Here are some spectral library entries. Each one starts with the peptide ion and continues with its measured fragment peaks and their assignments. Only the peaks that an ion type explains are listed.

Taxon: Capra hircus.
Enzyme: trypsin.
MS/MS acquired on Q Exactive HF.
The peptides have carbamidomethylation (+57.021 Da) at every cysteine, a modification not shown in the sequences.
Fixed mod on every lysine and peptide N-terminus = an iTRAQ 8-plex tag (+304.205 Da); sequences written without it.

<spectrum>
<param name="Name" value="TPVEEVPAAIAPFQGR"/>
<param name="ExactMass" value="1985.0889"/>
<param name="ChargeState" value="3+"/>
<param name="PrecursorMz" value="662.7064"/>
<mz>102.0549 141.1030 169.0971 169.1337 175.1192 197.1284 240.1344 241.0822 259.0920 373.1870 406.2557 455.2121 587.2919 602.3774 604.3200 658.3318 675.3571 731.4196 788.4405 832.4656 842.4552 859.4767 860.4655 930.5158 959.5320 1027.5675</mz>
<I>46.7 41.8 78.5 12.1 19.9 13.0 75.0 10.4 19.6 13.8 100.0 14.1 19.5 35.3 79.8 9.3 58.9 49.7 32.8 11.8 9.2 38.6 91.5 28.0 24.7 79.2</I>
<label>"immonium E" "internal PA-CO" "internal PA" "internal PV-CO" "y1" "internal PV" "internal PAA" "internal EE-H2O" "internal EE" "internal PFQ" "b1" "internal PVEE" "y5-NH3" "b3" "y5" "y6-NH3" "y6" "b4" "y7" "a5" "b5-H2O" "y8" "b5" "y9" "b6" "y10"</label>
</spectrum>
How sure: 90%

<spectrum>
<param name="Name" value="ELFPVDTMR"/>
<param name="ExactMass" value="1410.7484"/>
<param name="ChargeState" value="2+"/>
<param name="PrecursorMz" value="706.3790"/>
<mz>158.0926 175.1189 289.1332 306.1578 312.1557 406.2556 407.2072 413.2037 434.2505 519.3422 522.2352 547.3357 666.4091 694.4037 701.3318 718.3538 865.4222 978.5073</mz>
<I>18.1 72.9 12.6 12.8 30.7 11.9 95.2 13.1 100.0 11.8 10.7 42.9 14.2 34.5 17.4 50.5 29.9 45.0</I>
<label>"y1-NH3" "y1" "y2-NH3" "y2" "internal PVD" "a1" "y3" "internal PVDT" "b1" "a2" "y4" "b2" "a3" "b3" "y6-NH3" "y6" "y7" "y8"</label>
</spectrum>
How sure: 99%

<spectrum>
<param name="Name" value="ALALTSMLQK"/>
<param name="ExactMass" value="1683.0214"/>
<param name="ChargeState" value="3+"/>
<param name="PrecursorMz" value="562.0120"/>
<mz>101.0710 104.0527 305.2082 376.2449 451.3131 461.3341 489.3297 560.3669 579.3744 673.4494 692.4568 756.4910 843.5200 861.5331</mz>
<I>5.6 32.9 9.0 48.3 43.9 6.1 47.8 100.0 16.2 25.5 15.9 12.6 22.6 10.3</I>
<label>"immonium Q" "immonium M" "tag ion" "b1" "y1" "a2" "b2" "b3" "y2" "b4" "y3" "b5-H2O" "b6-H2O" "b6"</label>
</spectrum>
How sure: 99%

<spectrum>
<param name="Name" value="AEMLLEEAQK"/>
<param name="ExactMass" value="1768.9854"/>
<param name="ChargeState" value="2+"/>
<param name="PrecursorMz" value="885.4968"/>
<mz>102.0552 305.2097 348.2497 376.2439 451.3133 505.2883 636.3322 650.4124 721.4178 749.4145 862.5004 991.5339</mz>
<I>15.5 27.9 12.8 80.2 50.1 76.9 100.0 19.7 21.3 72.3 36.9 20.3</I>
<label>"immonium E" "tag ion" "a1" "b1" "y1" "b2" "b3" "y3" "a4" "b4" "b5" "b6"</label>
</spectrum>
How sure: 99%

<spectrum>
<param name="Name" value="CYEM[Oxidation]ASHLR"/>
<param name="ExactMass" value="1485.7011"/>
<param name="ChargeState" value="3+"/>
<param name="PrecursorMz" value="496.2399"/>
<mz>102.0549 110.0714 133.0432 136.0758 175.1193 213.1347 225.0987 288.2041 293.1147 408.2370 425.2621 437.2444 465.2399 512.2947 583.3311 600.3069 628.2982 666.3692 729.3478 730.3687 757.3463 795.4121 958.4711</mz>
<I>25.1 24.2 20.4 100.0 34.5 6.1 8.7 11.6 4.0 7.7 13.6 9.7 59.7 23.4 26.8 9.5 16.8 27.7 5.5 5.5 10.3 11.7 5.6</I>
<label>"immonium E" "immonium H" "immonium C(cam)" "immonium Y" "y1" "y3++" "internal SH" "y2" "internal YE" "y3-NH3" "y3" "a1" "b1" "y4" "y5" "a2" "b2" "y6-CH4SO" "a3" "y6" "b3" "y7-CH4SO" "y8-CH4SO"</label>
</spectrum>
How sure: 99%

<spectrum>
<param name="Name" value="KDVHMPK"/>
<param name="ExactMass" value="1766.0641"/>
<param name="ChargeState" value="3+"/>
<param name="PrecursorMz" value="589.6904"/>
<mz>110.0713 305.2096 426.7690 433.3019 451.3149 476.3048 544.8315 548.3658 852.5300</mz>
<I>86.7 34.6 100.0 18.1 50.9 24.5 27.0 59.1 14.4</I>
<label>"immonium H" "tag ion" "b2++" "y1-H2O" "y1" "b3++" "b4++" "y2" "b2"</label>
</spectrum>
How sure: 98%